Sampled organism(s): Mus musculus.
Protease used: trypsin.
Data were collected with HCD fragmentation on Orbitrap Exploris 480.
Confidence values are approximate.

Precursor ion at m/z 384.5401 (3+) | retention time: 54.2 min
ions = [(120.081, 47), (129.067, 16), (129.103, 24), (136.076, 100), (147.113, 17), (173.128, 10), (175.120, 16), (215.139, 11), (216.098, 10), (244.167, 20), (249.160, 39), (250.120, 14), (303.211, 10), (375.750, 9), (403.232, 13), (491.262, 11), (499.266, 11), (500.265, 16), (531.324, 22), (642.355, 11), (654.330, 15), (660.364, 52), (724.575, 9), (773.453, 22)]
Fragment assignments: 129.103 = y1-H2O+ | 136.076 = Y immonium | 147.113 = y1+ | 216.098 = b2+ | 303.211 = y2+ | 531.324 = y4+ | 642.355 = y5-H2O+ | 660.364 = y5+ | 773.453 = y6+
Assignment: TNYLELDRK [99%]
PTMs: none | Molecular formula: C50H82N14O17 | Calculated monoisotopic mass: 1150.5982 Da | Matched intensity: 51% | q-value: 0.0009 | From protein: Syntaxin-binding protein 3 (Stxbp3, Q60770) | Order not fixed by the main ion series: T1-N2, L6-D7